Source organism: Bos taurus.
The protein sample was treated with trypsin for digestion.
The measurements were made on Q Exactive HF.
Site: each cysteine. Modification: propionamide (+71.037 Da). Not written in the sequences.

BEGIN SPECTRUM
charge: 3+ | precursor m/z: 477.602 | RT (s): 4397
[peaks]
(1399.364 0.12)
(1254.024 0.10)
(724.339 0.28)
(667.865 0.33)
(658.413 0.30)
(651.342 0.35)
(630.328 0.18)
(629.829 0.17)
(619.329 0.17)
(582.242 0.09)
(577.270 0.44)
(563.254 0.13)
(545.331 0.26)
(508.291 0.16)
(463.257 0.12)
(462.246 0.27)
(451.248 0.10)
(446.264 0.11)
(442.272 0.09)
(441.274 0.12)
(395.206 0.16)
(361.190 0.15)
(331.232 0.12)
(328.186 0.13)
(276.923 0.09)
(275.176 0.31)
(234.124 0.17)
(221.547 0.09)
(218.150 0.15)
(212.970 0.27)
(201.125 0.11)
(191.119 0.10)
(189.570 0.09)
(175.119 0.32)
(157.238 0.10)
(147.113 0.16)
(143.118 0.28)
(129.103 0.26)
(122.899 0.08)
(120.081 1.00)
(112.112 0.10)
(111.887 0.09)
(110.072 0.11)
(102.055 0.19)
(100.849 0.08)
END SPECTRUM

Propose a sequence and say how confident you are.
{"NFVDSPIIVDIAK": "99%"}

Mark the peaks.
[(120.081, "imm. F"), (129.103, "y1-H2O+"), (147.113, "y1+"), (201.125, "y2-NH3+"), (218.150, "y2+"), (234.124, "a2+"), (328.186, "int IVD"), (331.232, "y3+"), (361.190, "b3+"), (441.274, "int IIVD"), (446.264, "y4+"), (545.331, "y5+"), (563.254, "b5+"), (658.413, "y6+")]
Apparently also in the isolation window: GHSLIEAFDTWR (3+, m/z 477.90): y1+ 175.119, b4+ 395.206, y3+ 462.246, b5+ 508.291, y4+ 577.270, y5+ 724.339